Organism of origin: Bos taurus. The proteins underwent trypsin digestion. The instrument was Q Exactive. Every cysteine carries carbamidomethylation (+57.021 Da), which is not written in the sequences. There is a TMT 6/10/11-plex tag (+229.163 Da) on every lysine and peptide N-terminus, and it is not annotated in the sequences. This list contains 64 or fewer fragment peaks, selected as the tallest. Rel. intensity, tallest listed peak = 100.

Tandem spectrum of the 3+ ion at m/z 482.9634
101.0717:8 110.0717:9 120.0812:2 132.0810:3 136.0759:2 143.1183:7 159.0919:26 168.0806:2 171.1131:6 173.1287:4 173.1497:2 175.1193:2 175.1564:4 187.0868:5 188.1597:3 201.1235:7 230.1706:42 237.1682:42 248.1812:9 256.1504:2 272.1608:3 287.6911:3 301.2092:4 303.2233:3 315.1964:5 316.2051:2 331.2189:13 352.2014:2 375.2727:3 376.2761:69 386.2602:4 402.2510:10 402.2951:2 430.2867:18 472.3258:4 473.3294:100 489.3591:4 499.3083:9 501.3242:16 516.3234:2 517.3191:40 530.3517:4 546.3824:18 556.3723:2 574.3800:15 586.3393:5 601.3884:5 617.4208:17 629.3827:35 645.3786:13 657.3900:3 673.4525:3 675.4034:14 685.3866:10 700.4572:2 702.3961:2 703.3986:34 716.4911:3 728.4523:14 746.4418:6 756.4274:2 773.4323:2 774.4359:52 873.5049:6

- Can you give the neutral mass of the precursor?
  It comes to 1445.868 Da, via (m/z − 1.00728) × 3.

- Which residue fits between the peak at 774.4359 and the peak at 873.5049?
  With a residue mass of 99.0684, valine (V) matches the gap of 99.0690.

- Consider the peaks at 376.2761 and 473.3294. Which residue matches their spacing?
  gap=97.0533; residue=proline (P); residue mass=97.0528

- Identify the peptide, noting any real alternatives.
  1. TVSWAVTPK (0.99)

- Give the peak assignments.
  143.12	internal AV-CO
159.09	Imm-W
171.11	internal AV
173.13	internal VT-CO
201.12	internal VT
230.17	tag ion
237.17	y2(2+)
272.16	internal AVT
287.69	y3(2+)
303.22	a1
331.22	b1
376.28	y1
402.30	a2
430.29	b2
473.33	y2
499.31	b3-H2O
517.32	b3
556.37	y3-H2O
574.38	y3
675.40	a4
685.39	b4-H2O
703.40	b4
746.44	a5
756.43	b5-H2O
774.44	b5
873.50	b6
Apparently also in the isolation window: ATVQVVAGLK (3+, m/z 481.98): y2 489.36, b3 501.32, y3 546.38, y4 617.42, b4 629.38, y5 716.49, b5 728.45